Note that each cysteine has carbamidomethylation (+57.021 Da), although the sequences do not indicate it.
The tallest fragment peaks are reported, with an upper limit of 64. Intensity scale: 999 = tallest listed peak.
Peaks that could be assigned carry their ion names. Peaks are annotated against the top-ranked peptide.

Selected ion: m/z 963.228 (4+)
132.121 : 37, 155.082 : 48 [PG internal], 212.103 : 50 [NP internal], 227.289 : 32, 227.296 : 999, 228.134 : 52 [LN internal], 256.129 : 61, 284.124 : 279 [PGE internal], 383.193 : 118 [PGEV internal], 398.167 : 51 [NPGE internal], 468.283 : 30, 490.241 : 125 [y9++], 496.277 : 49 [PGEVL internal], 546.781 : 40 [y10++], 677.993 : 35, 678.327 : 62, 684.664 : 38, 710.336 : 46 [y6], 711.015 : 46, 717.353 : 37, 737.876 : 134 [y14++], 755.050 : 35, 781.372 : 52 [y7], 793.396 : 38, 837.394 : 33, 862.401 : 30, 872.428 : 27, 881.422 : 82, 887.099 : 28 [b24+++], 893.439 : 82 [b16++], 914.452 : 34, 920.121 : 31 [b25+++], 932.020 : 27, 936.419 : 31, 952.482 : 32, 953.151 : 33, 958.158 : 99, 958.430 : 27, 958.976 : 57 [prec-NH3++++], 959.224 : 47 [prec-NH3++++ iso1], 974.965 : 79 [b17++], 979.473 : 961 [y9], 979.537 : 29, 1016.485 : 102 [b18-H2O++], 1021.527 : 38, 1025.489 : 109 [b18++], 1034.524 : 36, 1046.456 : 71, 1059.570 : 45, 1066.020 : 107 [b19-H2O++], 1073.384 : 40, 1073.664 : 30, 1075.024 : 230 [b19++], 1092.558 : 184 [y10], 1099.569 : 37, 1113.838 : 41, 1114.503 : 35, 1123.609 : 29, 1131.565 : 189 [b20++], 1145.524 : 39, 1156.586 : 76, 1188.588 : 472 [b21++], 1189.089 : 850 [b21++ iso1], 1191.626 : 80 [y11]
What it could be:
* LGTIRPSSSVM(+15.99)NM(+15.99)HEIYTVLNPGEVLPTAFEASEK 90%
PTMs: oxidation on M11 and oxidation on M13
Molecular formula: C168H269N43O56S2
Intensity explained: 65%
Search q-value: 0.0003
Protein match: Tubulointerstitial nephritis antigen-like (TINAGL1, Q9GZM7)
Location: 178-212
Organism: Homo sapiens
Precursor neutral mass: 3848.883 Da

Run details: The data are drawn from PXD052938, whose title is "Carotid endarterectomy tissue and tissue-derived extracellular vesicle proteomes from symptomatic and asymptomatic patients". Derived from Homo sapiens. Tissue was pulverised and extracted in RIPA buffer. EVs were isolated by collagenase digestion, size exclusion chromatography and density gradient ultracentrifugation. Digestion used the PreOmics iST kit (Lys-C/trypsin). Label-free LC-MS/MS was run on an Orbitrap Exploris 480. The proteins had been digested by trypsin. Instrument = Orbitrap Exploris 480; fragmentation = HCD.